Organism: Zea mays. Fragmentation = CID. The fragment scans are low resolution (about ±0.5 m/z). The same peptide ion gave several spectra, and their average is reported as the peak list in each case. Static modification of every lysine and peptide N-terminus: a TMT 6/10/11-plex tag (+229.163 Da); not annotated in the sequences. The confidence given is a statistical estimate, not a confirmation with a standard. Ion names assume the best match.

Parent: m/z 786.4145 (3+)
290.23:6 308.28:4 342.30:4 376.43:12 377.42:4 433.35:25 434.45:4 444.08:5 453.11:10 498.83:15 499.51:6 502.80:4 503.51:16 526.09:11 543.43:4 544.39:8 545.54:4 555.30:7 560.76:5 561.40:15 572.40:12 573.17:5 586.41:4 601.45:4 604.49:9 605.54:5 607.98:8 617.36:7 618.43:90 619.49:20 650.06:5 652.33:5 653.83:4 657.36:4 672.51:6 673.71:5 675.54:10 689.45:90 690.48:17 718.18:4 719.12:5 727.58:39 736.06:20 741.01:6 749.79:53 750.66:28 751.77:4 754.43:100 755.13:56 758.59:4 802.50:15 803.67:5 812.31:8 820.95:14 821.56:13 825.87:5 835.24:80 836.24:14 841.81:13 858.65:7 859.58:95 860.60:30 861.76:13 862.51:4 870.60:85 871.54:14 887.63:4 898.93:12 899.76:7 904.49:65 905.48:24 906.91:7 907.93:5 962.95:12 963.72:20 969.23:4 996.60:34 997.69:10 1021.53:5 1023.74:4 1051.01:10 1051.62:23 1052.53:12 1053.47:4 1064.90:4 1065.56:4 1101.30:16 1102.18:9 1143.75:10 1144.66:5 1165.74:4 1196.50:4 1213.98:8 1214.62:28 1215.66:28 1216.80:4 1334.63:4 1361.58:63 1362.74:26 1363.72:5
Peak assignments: 376.43 y1 +K, 433.35 y2 +G, 561.40 y3 +Q, 618.43 y4 +G, 689.45 y5 +A, 802.50 y6 +L, 859.58 y7 +G, 996.60 y8 +H, 498.83 y8^2, 1143.75 y9 +F, 572.40 y9^2, 653.83 y10^2 +Y, 727.58 y11^2 +F, 841.81 y13^2 +ND, 604.49 b4, 904.49 b7 +AND, 1051.62 b8 +F, 1214.62 b9 +Y, 607.98 b9^2, 1361.58 b10 +F, 749.79 b11^2 +H, 835.24 b13^2 +GL, 870.60 b14^2 +A, 898.93 b15^2 +G, 962.95 b16^2 +Q, 543.43 y3-H2O, 544.39 y3-NH3, 586.41 b4-H2O, 657.36 b5-H2O, 377.42 y1 isotope, 434.45 y2 isotope, 605.54 b4 isotope, 619.49 y4 isotope, 690.48 y5 isotope, 803.67 y6 isotope, 860.60 y7 isotope, 905.48 b7 isotope, 997.69 y8 isotope, 1052.53 b8 isotope, 1144.66 y9 isotope, 1362.74 b10 isotope
Ranked matches:
1. SSVTANDFYFHGLAGQGK, very high, 99%
Formula: C101[13C]8H163N25[15N]2O31; Share of listed intensity explained: 64%; Cleavages seen: 13 of 17; Order not fixed by the main ion series: S1-T4, N6-D7